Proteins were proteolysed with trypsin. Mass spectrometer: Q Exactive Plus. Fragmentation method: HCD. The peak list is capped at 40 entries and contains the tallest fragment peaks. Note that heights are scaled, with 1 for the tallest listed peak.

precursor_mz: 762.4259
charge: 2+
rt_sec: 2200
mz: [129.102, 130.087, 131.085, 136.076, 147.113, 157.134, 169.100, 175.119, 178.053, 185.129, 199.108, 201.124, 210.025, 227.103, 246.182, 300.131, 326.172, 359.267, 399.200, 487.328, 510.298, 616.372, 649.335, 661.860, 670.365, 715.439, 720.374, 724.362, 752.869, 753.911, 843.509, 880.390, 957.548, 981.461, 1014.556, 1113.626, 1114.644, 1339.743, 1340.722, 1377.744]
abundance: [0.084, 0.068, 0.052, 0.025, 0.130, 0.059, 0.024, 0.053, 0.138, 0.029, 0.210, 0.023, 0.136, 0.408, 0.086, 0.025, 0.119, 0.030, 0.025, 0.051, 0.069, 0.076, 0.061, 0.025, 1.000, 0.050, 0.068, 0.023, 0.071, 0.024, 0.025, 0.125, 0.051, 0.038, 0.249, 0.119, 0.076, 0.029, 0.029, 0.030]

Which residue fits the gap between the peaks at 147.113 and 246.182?
Gap: 99.069 | Match: valine (V) | Residue mass: 99.068

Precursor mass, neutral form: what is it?
By the relation M = (m/z − 1.00728) × 2, M is 1522.837 Da.

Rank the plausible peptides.
#1 LAPEVGNQVEQLVK, 0.99

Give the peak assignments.
147.113 -> y1, 246.182 -> y2, 359.267 -> y3, 487.328 -> y4, 616.372 -> y5, 715.439 -> y6, 843.509 -> y7, 957.548 -> y8, 1014.556 -> y9, 1113.626 -> y10, 1339.743 -> y12, 670.365 -> y12^2, 185.129 -> b2, 510.298 -> b5, 1377.744 -> b13, 129.102 -> y1-H2O, 130.087 -> y1-NH3, 661.860 -> y12-NH3^2, 157.134 -> a2, 753.911 -> precursor-NH3^2, 169.100 -> internal AP, 199.108 -> internal PE-CO, 227.103 -> internal PE, 300.131 -> internal GNQ, 326.172 -> internal PEV, 399.200 -> internal VGNQ

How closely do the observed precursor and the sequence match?
The theoretical value, m/z 762.4250, yields a relative error of +1.1 ppm.

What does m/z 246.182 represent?
Identity of m/z 246.182: y2 - the last 2 residues (VK), charge 1+.

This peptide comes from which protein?
Adenylyl cyclase-associated protein (cap, P54654), residues 73 to 86.